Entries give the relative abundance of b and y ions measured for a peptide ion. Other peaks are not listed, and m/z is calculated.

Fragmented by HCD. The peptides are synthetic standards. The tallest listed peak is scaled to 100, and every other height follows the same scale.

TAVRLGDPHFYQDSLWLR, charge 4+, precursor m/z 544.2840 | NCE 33
474.282 [100] "y3"
713.394 [97] "b7"
587.366 [26] "y4"
288.203 [24] "y2"
175.119 [19] "y1"
750.865 [17] "b13²⁺"
547.791 [14] "b10²⁺"
629.322 [11] "b11²⁺"
674.398 [10] "y5"
794.381 [9] "b14²⁺"
693.352 [8] "b12²⁺"
173.092 [6] "b2"
731.367 [5] "y11²⁺"
789.425 [5] "y6"
947.506 [5] "b9"
237.645 [4] "y3²⁺"
271.176 [4] "b5²⁺"
810.447 [4] "b8"
1094.574 [4] "b10"
428.262 [2] "b4"
917.484 [2] "y7"

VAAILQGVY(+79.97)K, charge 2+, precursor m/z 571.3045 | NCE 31
787.375 [100] "y6"
242.150 [75] "b3"
546.232 [65] "y4"
171.113 [59] "b2"
971.496 [55] "y8"
390.142 [36] "y2"
900.459 [31] "y7"
1042.533 [24] "y9"
355.234 [20] "b4"
486.252 [13] "y8²⁺"
674.291 [12] "y5"
394.191 [8] "y6²⁺"
489.211 [8] "y3"
147.113 [5] "y1"
468.318 [4] "b5"
450.733 [2] "y7²⁺"
337.649 [1] "y5²⁺"

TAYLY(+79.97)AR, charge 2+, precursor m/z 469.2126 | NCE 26
765.333 [100] "y5"
602.270 [52] "y4"
489.186 [41] "y3"
383.170 [34] "y5²⁺"
173.092 [33] "b2"
336.155 [9] "b3"
836.370 [9] "y6"
175.119 [3] "y1"
246.156 [3] "y2"

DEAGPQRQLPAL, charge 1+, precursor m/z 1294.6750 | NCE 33
1179.648 [100] "y11"
1050.605 [52] "y10"
754.348 [23] "b7"
882.406 [11] "b8"
995.490 [11] "b9"
300.192 [7] "y3"
979.568 [7] "y9"
697.436 [6] "y6"
922.547 [6] "y8"
1163.580 [5] "b11"
413.276 [3] "y4"
598.247 [3] "b6"
373.135 [2] "b4"

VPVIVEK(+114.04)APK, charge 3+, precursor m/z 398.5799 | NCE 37
197.128 [100] "b2"
244.166 [79] "y2"
315.203 [33] "y3"
409.281 [24] "b4"
147.113 [21] "y1"
296.197 [20] "b3"
785.452 [16] "y6"
557.341 [12] "y4"
686.383 [12] "y5"
898.536 [7] "y7"
508.349 [3] "b5"
997.604 [2] "y8"

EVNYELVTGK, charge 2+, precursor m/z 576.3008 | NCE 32
305.182 [100] "y3"
646.377 [77] "y6"
923.483 [77] "y8"
517.334 [59] "y5"
809.440 [50] "y7"
404.250 [46] "y4"
204.134 [34] "y2"
229.118 [23] "b2"
147.113 [10] "y1"
343.161 [9] "b3"
405.224 [3] "y7²⁺"
462.245 [2] "y8²⁺"
506.225 [2] "b4"
1022.552 [2] "y9"

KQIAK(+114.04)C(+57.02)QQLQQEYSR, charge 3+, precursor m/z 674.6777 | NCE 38
810.374 [100] "y6"
923.458 [78] "y7"
682.315 [72] "y5"
554.257 [43] "y4"
425.214 [41] "y3"
1051.517 [32] "y8"
924.457 [29] "b14²⁺"
175.119 [26] "y1"
370.245 [25] "b3"
262.151 [24] "y2"
441.282 [19] "b4"
1339.606 [17] "y10"
257.161 [12] "b2"
1179.575 [10] "y9"
683.420 [9] "b5"
843.451 [8] "b6"
486.258 [6] "b7²⁺"
971.509 [6] "b7"

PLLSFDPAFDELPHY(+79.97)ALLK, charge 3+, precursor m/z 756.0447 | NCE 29
211.144 [100] "b2"
797.389 [84] "y13²⁺"
1028.495 [60] "y17²⁺"
921.459 [57] "y7"
971.953 [26] "y16²⁺"
461.233 [25] "y7²⁺"
673.356 [19] "b6"
854.903 [18] "y14²⁺"
324.228 [17] "b3"
928.437 [16] "y15²⁺"
713.344 [10] "y11²⁺"
1034.543 [10] "y8"
1085.037 [10] "y18²⁺"
1278.613 [10] "y10"
147.113 [9] "y1"
411.260 [9] "b4"
841.445 [9] "b8"
260.197 [8] "y2"
1425.681 [8] "y11"
517.775 [6] "y8²⁺"
687.348 [6] "y5"
1232.583 [6] "b11"
1593.771 [6] "y13"
824.407 [5] "y6"
1103.541 [5] "b10"
1163.586 [5] "y9"
373.281 [4] "y3"
444.318 [3] "y4"
412.707 [2] "y6²⁺"
582.297 [2] "y9²⁺"
639.810 [2] "y10²⁺"
790.393 [2] "b14²⁺"
947.427 [2] "b16²⁺"

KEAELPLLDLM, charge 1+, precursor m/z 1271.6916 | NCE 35
571.309 [100] "b5"
701.390 [94] "y6"
894.529 [42] "b8"
781.445 [41] "b7"
1009.556 [35] "b9"
458.225 [20] "b4"
668.361 [19] "b6"
258.145 [18] "b2"
1122.641 [16] "b10"
814.474 [14] "y7"
263.142 [10] "y2"
329.182 [10] "b3"
491.253 [9] "y4"
604.337 [3] "y5"
150.058 [2] "y1"
378.169 [1] "y3"

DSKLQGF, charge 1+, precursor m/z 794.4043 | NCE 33
444.245 [100] "b4"
331.161 [41] "b3"
572.304 [35] "b5"
679.377 [23] "y6"
166.086 [16] "y1"
592.345 [16] "y5"
351.166 [14] "y3"
629.325 [13] "b6"
464.250 [7] "y4"
223.108 [4] "y2"
203.066 [3] "b2"

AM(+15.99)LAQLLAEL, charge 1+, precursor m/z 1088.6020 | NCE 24
957.507 [100] "b9"
828.465 [82] "b8"
757.428 [81] "b7"
644.344 [65] "b6"
531.260 [17] "b5"
686.408 [12] "y6"
403.201 [8] "b4"
332.164 [6] "b3"
219.080 [4] "b2"

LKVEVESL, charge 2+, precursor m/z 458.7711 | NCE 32
132.102 [100] "y1"
219.134 [100] "y2"
242.186 [23] "b2"
470.297 [18] "b4"
569.366 [16] "b5"
698.408 [16] "b6"
785.440 [15] "b7"
341.255 [14] "b3"
803.451 [6] "y7"
348.177 [3] "y3"

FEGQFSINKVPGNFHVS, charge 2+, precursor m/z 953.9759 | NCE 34
757.363 [100] "y7"
277.118 [56] "b2"
342.177 [36] "y3"
1150.589 [27] "b10"
462.198 [22] "b4"
624.325 [18] "b11²⁺"
334.140 [15] "b3"
856.431 [13] "y8"
609.267 [11] "b5"
1098.569 [10] "y10"
1298.685 [7] "y12"
489.246 [6] "y4"
660.310 [6] "y6"
1565.775 [6] "b14"
526.264 [5] "b9²⁺"
696.299 [5] "b6"
1051.521 [5] "b9"
603.289 [4] "y5"
809.383 [4] "b7"
984.526 [4] "y9"
723.380 [3] "y13²⁺"
851.920 [3] "b15²⁺"
923.426 [3] "b8"
1211.653 [3] "y11"
1418.706 [3] "b13"
1445.754 [3] "y13"
709.857 [2] "b13²⁺"
815.920 [2] "y15²⁺"

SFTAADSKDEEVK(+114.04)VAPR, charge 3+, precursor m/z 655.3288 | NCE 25
865.439 [100] "y15²⁺"
814.916 [50] "y14²⁺"
779.397 [48] "y13²⁺"
235.108 [29] "b2"
743.878 [24] "y12²⁺"
442.277 [19] "y4"
686.365 [18] "y11²⁺"
343.209 [17] "y3"
684.415 [16] "y5"
336.155 [13] "b3"
272.172 [11] "y2"
342.711 [8] "y5²⁺"
1181.496 [7] "b11"
392.245 [4] "y6²⁺"
407.193 [4] "b4"
642.849 [4] "y10²⁺"
761.855 [4] "b13²⁺"
783.484 [4] "y6"
1280.564 [4] "b12"
478.230 [3] "b5"
591.251 [3] "b11²⁺"
912.526 [3] "y7"
1156.596 [3] "y9"